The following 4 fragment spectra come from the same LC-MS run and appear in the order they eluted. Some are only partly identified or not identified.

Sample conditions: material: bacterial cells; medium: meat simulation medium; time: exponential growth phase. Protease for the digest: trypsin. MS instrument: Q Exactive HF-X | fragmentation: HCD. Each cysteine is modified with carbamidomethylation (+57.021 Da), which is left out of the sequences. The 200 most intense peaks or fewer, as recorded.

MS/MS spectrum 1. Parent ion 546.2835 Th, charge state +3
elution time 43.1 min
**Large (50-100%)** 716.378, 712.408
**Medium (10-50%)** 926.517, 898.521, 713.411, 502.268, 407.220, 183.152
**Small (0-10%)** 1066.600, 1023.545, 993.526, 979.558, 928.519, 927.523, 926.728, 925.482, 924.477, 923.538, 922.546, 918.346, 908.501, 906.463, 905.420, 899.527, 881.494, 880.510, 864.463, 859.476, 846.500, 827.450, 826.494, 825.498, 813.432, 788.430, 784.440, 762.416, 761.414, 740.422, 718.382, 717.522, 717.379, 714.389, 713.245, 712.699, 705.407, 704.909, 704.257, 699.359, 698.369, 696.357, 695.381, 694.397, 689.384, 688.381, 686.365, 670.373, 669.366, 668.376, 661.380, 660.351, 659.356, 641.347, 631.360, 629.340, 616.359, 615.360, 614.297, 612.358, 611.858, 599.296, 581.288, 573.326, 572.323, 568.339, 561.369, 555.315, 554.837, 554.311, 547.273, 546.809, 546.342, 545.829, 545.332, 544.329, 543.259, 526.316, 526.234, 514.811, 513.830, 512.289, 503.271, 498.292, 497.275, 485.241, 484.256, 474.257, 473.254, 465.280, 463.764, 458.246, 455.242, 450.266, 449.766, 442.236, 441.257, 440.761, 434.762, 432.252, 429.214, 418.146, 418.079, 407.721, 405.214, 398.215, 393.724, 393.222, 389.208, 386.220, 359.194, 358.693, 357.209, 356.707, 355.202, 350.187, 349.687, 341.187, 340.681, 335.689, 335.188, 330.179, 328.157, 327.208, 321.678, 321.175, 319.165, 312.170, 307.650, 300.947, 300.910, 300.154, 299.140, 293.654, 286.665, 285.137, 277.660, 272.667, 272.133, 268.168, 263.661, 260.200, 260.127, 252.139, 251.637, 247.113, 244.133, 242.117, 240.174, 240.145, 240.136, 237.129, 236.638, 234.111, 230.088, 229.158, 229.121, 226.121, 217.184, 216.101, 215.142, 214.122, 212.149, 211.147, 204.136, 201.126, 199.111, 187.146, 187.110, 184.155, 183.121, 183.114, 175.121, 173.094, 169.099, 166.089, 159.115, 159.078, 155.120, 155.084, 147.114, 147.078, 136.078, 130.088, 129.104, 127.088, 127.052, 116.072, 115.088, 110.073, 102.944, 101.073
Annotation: 147.114 y1 +K; 204.136 y2 +G; 319.165 y3 +D; 432.252 y4 +I; 761.414 y7 +TID; 924.477 y8 +Y; 1023.545 y9 +V; 244.133 b2 +KN(+0.98); 429.214 b4 +GQ; 543.259 b5 +N; 272.133 b5++; 614.297 b6 +A; 307.650 b6++; 129.104 y1-H2O; 130.088 y1-NH3; 187.110 y2-NH3; 906.463 y8-H2O; 226.121 b2-H2O; 526.234 b5-NH3; 299.140 b6-NH3++; 101.073 Imm-Q; 136.078 Imm-Y; 762.416 y7 13C; 925.482 y8 13C
Best hit: KN(+0.98)GQNAVYTIDIDGK
P(correct): 65%
Runners-up: KNGQN(+0.98)AVYTIDIDGK (confidence 10%)
Positional isomers that this scan does not fully resolve.

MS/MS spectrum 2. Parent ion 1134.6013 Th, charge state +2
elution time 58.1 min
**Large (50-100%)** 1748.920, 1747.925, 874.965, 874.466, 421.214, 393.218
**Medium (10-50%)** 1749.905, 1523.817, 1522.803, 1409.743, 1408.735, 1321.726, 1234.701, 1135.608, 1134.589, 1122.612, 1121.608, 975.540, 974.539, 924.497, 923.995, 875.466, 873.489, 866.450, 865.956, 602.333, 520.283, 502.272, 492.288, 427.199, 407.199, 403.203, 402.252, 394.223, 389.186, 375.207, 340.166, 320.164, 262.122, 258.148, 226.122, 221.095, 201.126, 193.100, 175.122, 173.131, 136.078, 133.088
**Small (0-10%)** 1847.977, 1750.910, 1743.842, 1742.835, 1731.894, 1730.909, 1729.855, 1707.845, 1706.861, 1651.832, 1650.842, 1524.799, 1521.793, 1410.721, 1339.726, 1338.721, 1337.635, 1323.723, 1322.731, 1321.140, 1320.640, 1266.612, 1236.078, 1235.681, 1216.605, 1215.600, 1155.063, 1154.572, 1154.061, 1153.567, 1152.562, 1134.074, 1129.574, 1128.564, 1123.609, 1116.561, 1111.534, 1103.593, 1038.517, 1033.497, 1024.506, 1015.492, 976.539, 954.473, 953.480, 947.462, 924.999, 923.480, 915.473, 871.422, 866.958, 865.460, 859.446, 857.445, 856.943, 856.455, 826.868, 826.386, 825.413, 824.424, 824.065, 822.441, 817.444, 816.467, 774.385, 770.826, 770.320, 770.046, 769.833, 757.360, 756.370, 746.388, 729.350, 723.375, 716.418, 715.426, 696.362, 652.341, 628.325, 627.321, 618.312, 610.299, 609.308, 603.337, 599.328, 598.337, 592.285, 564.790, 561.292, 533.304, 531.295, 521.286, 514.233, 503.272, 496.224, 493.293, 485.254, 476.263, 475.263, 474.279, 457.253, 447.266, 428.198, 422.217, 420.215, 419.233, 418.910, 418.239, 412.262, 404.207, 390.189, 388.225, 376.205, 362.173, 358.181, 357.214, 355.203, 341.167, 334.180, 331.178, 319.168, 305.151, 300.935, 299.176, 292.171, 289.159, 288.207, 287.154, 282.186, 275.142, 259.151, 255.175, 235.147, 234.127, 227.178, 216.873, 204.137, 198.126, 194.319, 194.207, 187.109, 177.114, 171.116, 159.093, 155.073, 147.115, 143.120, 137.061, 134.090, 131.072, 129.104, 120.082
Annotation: 175.122 y1 +R; 288.207 y2 +L; 402.252 y3 +N; 531.295 y4 +E; 602.333 y5 +A; 715.426 y6 +I; 816.467 y7 +T; 873.489 y8 +G; 974.539 y9 +T; 1121.608 y10 +F; 1234.701 y11 +L; 1321.726 y12 +S; 1522.803 y14 +NS; 1747.925 y16 +PQ; 874.466 y16++; 923.995 y17++ +V; 201.126 b2 +SI; 258.148 b3 +G; 421.214 b4 +Y; 520.283 b5 +V; 859.446 b8 +PQN; 1033.497 b10 +SS; 856.455 y8-NH3; 1103.593 y10-H2O; 1730.909 y16-NH3; 865.460 y16-H2O++; 865.956 y16-NH3++; 403.203 b4-H2O; 502.272 b5-H2O; 599.328 b6-H2O; 1015.492 b10-H2O; 173.131 a2; 393.218 a4; 492.288 a5; 143.120 int. IG-CO; 171.116 int. IG; 193.100 int. GY-CO; 198.126 int. PQ-CO; 221.095 int. GY; 226.122 int. PQ; 320.164 int. GYV; 334.180 int. IGY; 340.166 int. PQN; 407.199 int. FTGT; 419.233 int. LFTG; 427.199 int. PQNS; 514.233 int. PQNSS; 627.321 int. PQNSSL; 120.082 Imm-F; 136.078 Imm-Y; 259.151 b3 13C; 341.167 int. PQN 13C; 394.223 a4 13C; 404.207 b4-H2O 13C; 422.217 b4 13C; 428.198 int. PQNS 13C; 493.293 a5 13C; 503.272 b5-H2O 13C; 521.286 b5 13C; 603.337 y5 13C; 628.325 int. PQNSSL 13C; 866.450 y16-NH3++ 13C; 866.958 y16-NH3++ 13C2; 874.965 y16++ 13C; 875.466 y16++ 13C2; 924.497 y17++ 13C; 924.999 y17++ 13C2; 975.540 y9 13C; 976.539 y9 13C2; 1122.612 y10 13C; 1123.609 y10 13C2; 1322.731 y12 13C; 1323.723 y12 13C2; 1523.817 y14 13C; 1748.920 y16 13C
Best hit: SIGYVPQNSSLFTGTIAENLR selected as M+1
P(correct): 99%
Runners-up: n/a
Modified residues: none | Molecular formula: C100H159N27O33 | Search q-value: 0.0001

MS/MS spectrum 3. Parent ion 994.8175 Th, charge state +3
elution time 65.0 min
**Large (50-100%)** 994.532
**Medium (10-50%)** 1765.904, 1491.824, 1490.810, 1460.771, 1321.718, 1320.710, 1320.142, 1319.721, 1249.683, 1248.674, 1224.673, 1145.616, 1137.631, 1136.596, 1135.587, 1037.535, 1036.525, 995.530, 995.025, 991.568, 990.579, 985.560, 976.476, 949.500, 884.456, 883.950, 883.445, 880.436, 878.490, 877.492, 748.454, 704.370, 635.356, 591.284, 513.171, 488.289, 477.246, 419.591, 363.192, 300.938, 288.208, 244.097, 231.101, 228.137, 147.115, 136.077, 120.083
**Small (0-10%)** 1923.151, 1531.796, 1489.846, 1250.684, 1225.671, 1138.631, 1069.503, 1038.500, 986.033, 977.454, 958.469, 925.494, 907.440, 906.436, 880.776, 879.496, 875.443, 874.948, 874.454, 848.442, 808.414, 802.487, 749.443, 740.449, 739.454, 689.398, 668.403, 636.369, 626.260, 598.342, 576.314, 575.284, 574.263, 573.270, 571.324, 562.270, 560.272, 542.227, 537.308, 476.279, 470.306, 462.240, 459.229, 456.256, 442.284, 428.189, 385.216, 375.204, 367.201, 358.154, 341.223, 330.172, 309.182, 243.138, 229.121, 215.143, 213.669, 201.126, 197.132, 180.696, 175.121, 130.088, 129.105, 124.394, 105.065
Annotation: 147.115 y1 +K; 488.289 y4 +NQV; 635.356 y5 +F; 748.454 y6 +I; 877.492 y7 +E; 990.579 y8 +I; 1137.631 y9 +F; 1224.673 y10 +S; 1765.904 y15; 883.445 y15++; 1038.500 y17++ +YM(+15.99); 228.137 b2 +IN; 375.204 b3 +F; 462.240 b4 +S; 591.284 b5 +E; 704.370 b6 +I; 906.436 b8 +SD; 1069.503 b9 +Y; 129.105 y1-H2O; 130.088 y1-NH3; 1320.710 y11-H2O; 874.454 y15-H2O++; 874.948 y15-NH3++; 573.270 b5-H2O; 574.263 b5-NH3; 330.172 int. SEI; 513.171 int. SDYM(+15.99); 542.227 int. PTNDN; 120.083 Imm-F; 136.077 Imm-Y; 875.443 y15-NH3++ 13C; 878.490 y7 13C; 879.496 y7 13C2; 883.950 y15++ 13C; 884.456 y15++ 13C2; 907.440 b8 13C; 1138.631 y9 13C; 1225.671 y10 13C; 1321.718 y11-H2O 13C
Best hit: INFSEISDYM(+15.99)PTNDNSFIEIFNQVK selected as M+1
P(correct): 99%
Runners-up: n/a
Modified residues: oxidation on M10 | Molecular formula: C133H197N31O45S | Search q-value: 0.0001

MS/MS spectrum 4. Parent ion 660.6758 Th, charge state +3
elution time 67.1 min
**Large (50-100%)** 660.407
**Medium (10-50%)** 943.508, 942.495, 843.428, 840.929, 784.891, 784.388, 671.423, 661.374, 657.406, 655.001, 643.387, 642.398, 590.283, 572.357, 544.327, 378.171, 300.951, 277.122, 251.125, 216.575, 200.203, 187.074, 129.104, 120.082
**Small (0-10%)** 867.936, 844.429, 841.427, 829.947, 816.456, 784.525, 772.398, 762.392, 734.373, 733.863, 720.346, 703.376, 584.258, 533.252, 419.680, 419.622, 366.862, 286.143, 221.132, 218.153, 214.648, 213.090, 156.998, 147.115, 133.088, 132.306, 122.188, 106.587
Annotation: 147.115 y1 +K; 218.153 y2 +A; 590.283 y5 +ENE; 703.376 y6 +L; 816.456 y7 +L; 733.863 y13++; 784.388 y14++ +T; 840.929 y15++ +I; 187.074 b2 +EG; 129.104 y1-H2O; 655.001 precursor-NH3+++; 784.891 y14++ 13C; 841.427 y15++ 13C
Best hit: EGLITAEEALVLLENEAK plus a calcium ion in place of two protons (+37.947 Da), site not determined
P(correct): 90%
Runners-up: n/a